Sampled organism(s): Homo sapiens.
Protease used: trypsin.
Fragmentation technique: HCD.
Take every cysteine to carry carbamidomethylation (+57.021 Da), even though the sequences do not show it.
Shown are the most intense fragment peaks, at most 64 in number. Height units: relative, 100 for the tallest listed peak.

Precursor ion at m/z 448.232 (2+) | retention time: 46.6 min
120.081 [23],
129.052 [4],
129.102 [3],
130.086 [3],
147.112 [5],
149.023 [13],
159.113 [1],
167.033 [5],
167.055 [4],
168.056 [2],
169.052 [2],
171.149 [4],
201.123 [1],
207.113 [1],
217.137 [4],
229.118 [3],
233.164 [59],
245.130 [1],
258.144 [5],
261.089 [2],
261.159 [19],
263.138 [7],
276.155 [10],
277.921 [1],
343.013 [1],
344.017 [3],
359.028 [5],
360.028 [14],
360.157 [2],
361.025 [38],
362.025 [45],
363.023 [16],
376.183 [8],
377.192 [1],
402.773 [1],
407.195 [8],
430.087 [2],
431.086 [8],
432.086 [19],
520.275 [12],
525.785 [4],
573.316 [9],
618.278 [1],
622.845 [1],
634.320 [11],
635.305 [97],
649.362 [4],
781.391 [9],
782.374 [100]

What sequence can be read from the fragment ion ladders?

The precursor ion (m/z 448.232, charge 2+) has a neutral mass of 894.449 Da.

The y series goes from the C-terminus, and its starting value is water plus a proton (19.018):
y1 147.112: +128.094 = K
y2 276.155: +129.043 = E
y3 407.195: +131.040 = M
y4 520.275: +113.080 = L/I
y5 635.305: +115.030 = perhaps D
y6 782.374: +147.069 = F
Difference between MH+ and the last y ion: 113.08 = L/I

b series, N-terminal end first, starting from the mass of a proton (1.007):
b2 261.159: +260.152 = a gap (could be F + L/I, in either order)
b3 376.183: +115.024 = perhaps D

Partial sequence: LF<gap 115.024>LMEK. Each L may be isoleucine.

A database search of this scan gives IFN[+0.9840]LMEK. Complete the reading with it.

- N[+0.9840]: calculated 115.027, observed 115.024
Calculated mass 894.452 Da; observed 894.449 Da.

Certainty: 0.99
Annotation: 120.081 imm F, 129.102 y1-H2O, 130.086 y1-NH3, 147.112 y1, 201.123 N[+0.9840]L-CO internal, 217.137 LM-CO internal, 229.118 N[+0.9840]L internal, 233.164 a2, 245.130 LM internal, 258.144 y2-H2O, 261.089 ME internal, 261.159 b2, 276.155 y2, 360.157 N[+0.9840]LM internal, 376.183 b3, 407.195 y3, 520.275 y4, 618.278 y5-NH3, 635.305 y5, 782.374 y6